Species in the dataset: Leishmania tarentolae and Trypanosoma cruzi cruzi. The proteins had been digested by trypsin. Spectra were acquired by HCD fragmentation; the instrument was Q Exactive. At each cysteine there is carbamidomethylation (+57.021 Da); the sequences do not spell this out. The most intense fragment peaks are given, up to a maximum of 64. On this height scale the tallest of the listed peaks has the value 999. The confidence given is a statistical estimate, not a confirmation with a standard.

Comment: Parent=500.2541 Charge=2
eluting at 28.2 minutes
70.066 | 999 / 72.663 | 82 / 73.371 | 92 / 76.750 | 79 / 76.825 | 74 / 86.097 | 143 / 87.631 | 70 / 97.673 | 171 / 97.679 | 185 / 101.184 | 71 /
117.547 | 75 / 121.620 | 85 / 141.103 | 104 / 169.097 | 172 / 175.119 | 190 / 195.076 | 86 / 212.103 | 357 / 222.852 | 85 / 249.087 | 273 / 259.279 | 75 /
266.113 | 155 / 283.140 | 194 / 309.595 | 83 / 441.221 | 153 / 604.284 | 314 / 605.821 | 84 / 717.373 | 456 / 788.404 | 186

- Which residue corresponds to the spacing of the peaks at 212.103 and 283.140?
  The difference is 71.037, which corresponds to alanine (A), residue mass 71.037.

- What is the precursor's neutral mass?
  Neutral mass = 2 × (m/z − 1.00728) = 998.494 Da.

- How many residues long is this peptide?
  8 amino acid residues.

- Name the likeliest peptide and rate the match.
  NPAIYHER
Certainty: 99%

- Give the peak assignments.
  {"imm P": 70.07, "imm L/I": 86.10, "internal-PA-CO": 141.10, "internal-PA": 169.10, "y1": 175.12, "b2-NH3": 195.08, "b2": 212.10, "b3-NH3": 266.11, "b3": 283.14, "y3": 441.22, "y4": 604.28, "y5": 717.37, "y6": 788.40}

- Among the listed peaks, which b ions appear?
  b2 and b3.

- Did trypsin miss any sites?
  None.

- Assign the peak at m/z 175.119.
  m/z 175.119 corresponds to y1, i.e. the last residue (R), charge 1+.